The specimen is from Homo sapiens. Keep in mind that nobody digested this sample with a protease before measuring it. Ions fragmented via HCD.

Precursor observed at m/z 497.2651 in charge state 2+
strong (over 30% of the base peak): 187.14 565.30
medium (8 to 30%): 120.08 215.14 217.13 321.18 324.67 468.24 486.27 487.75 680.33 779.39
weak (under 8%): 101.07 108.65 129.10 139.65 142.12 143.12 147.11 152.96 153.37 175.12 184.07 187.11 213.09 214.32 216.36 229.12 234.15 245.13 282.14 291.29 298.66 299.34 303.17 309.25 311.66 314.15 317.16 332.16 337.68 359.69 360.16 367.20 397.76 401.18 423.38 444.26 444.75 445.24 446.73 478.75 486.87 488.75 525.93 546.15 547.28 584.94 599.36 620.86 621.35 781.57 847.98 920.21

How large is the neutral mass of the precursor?
Applying (m/z − 1.00728) × 2 yields 992.516 Da.

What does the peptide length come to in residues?
Peptide length = 9 residues.

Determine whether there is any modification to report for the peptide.
None.

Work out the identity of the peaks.
120.08 = Imm-F | 129.10 = y1-H2O | 147.11 = y1 | 187.14 = a2 | 213.09 = int(DP) | 215.14 = b2 | 217.13 = int(PF-CO) | 234.15 = y2 | 245.13 = int(PF) | 303.17 = y3-H2O | 314.15 = int(PFS-H2O) | 321.18 = y3 | 332.16 = int(PFS) | 360.16 = int(DPF) | 468.24 = y4 | 547.28 = y5-H2O | 565.30 = y5 | 680.33 = y6 | 779.39 = y7

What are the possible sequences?
  TIVDPFSSK, 0.99

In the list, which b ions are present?
b2.

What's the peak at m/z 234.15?
You are looking at y2 at m/z 234.15, which corresponds to the last 2 residues (SK), charge 1+.

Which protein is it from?
Structural maintenance of chromosomes protein 3 (SMC3, Q9UQE7), residues 18 to 26.

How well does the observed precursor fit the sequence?
Calculation gives m/z 497.2662, hence an error of -2.2 ppm.